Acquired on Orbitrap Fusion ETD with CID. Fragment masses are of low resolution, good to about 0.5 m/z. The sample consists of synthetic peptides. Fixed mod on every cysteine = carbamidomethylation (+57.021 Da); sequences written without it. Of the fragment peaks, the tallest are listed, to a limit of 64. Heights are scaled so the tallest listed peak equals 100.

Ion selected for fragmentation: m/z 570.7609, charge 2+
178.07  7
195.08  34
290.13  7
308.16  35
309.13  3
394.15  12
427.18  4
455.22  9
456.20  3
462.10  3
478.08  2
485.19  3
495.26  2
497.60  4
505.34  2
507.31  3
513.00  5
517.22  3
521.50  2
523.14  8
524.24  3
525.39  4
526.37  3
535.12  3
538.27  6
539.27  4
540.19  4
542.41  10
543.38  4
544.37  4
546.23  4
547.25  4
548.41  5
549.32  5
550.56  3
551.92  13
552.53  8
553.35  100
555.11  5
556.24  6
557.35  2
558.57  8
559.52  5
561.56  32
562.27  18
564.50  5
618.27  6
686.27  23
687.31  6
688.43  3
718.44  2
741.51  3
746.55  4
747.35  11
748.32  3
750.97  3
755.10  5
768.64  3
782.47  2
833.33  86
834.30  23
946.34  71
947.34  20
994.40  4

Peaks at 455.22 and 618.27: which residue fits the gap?
The peaks are 163.05 apart, matching tyrosine (Y) with residue mass 163.06.

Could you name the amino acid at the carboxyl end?
Lysine, K.

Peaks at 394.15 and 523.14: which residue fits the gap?
The two peaks differ by 128.99; this matches glutamate (E), residue mass 129.04.

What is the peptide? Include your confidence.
{"GHIFYESCK": "high"}

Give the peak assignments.
y6	833.33
y7	946.34
b3	308.16
b2	195.08
p-H2O++	561.56
y5	686.27
y7 M+1	947.34
y3	394.15
b6	747.35
y8++	542.41
b4	455.22
y4	523.14
y5 M+1	687.31
b5	618.27
a4	427.18
b8	994.40
y4 M+1	524.24
b4 M+1	456.20
b6 M+1	748.32

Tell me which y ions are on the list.
y3, y4, y5, y6, y7 and y8.